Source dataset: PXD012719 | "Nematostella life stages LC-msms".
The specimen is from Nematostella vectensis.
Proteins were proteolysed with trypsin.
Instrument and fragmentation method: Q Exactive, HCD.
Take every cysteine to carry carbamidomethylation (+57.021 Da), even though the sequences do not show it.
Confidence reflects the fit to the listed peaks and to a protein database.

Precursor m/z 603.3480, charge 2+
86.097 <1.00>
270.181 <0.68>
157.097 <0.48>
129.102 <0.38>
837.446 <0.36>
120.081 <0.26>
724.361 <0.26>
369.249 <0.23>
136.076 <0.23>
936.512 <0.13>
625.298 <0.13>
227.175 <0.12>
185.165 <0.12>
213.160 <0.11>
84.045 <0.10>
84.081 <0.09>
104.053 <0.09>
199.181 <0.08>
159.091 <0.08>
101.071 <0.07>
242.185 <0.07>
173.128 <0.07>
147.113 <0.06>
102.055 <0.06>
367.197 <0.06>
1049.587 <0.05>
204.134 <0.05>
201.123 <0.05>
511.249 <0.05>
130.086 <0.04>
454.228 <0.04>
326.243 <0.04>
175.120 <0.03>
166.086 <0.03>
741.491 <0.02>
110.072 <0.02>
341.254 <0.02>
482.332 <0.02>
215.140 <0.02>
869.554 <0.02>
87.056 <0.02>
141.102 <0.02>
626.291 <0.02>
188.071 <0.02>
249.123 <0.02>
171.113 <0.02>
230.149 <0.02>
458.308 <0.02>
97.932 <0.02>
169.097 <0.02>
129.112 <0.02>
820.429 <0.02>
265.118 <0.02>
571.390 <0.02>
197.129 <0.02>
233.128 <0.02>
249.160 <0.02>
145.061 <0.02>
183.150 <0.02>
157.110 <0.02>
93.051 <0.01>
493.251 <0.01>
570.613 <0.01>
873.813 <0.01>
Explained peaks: 84.081 = imm. K-NH3, 86.097 = imm. L/I, 87.056 = imm. N, 129.102 = a1, 130.086 = y1-NH3, 136.076 = imm. Y, 145.061 = GS internal, 147.113 = y1, 157.097 = b1, 185.165 = LV-CO internal, 204.134 = y2, 213.160 = LV internal, 242.185 = a2, 270.181 = b2, 326.243 = LVI internal, 341.254 = a3, 367.197 = y3, 369.249 = b3, 454.228 = y4, 482.332 = b4, 511.249 = y5, 625.298 = y6, 724.361 = y7, 837.446 = y8, 936.512 = y9, 1049.587 = y10
Candidate: [Carbamyl]-LLVIVNGSYGK (strong)
PTMs: carbamylation on the N-terminus | Molecular formula: C55H92N14O16 | Calculated mass: 1204.6816 Da | Mass error: -0.1 ppm | Bond coverage: 10 of 10 | From protein: Alanine--glyoxylate aminotransferase (NEMVEDRAFT_v1g170730, A7SHM7) | Taxon: Nematostella vectensis | Residues the ladder does not order: none